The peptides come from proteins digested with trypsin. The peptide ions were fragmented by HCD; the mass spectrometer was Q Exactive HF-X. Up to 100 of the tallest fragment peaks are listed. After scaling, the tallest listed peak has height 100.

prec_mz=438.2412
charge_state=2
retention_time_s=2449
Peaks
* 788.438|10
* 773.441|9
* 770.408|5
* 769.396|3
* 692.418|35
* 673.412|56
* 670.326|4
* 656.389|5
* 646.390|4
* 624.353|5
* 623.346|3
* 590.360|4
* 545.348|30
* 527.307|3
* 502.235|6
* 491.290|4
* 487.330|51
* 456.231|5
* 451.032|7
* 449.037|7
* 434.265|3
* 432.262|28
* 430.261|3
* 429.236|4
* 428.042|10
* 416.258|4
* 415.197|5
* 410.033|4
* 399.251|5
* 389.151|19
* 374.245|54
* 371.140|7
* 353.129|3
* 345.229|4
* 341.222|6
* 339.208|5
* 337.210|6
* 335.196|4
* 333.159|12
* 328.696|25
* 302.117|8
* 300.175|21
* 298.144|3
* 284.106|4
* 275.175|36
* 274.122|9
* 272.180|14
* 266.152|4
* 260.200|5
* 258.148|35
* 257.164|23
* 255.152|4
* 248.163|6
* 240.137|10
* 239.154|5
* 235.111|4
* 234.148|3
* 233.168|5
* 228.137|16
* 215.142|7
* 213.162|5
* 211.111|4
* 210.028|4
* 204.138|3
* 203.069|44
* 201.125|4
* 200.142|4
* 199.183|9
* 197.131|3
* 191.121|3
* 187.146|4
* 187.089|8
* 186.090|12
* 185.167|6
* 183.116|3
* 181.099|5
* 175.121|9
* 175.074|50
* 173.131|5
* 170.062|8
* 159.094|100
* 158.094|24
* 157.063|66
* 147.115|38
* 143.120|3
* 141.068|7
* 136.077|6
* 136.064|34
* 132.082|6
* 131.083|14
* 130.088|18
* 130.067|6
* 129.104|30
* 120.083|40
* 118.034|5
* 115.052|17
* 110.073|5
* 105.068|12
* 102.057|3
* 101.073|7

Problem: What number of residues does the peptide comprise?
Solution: Residue count: 7.

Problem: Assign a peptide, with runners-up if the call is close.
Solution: SDWLVQK
P(correct): 0.99

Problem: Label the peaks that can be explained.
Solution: 159.094: W immonium; 673.412: y5; 374.245: y3; 487.330: y4; 175.074: a2; 203.069: b2; 147.115: y1; 275.175: y2; 258.148: y2-NH3; 129.104: y1-H2O; 328.696: y5-NH3²⁺; 257.164: y2-H2O; 300.175: internal WL; 389.151: b3; 130.088: y1-NH3; 228.137: internal VQ; 272.180: internal WL-CO; 788.438: y6; 274.122: internal DW-CO; 302.117: internal DW; 371.140: b3-H2O; 101.073: Q immonium; 185.167: internal LV-CO; 502.235: b4; 337.210: y5²⁺; 341.222: internal LVQ; 213.162: internal LV; 656.389: y5-NH3; 200.142: internal VQ-CO; 429.236: precursor-H2O²⁺; 527.307: internal WLVQ

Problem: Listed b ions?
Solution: b2, b3 and b4.

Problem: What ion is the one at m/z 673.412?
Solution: The identity of the m/z 673.412 peak is y5: the last 5 residues (WLVQK), charge 1+.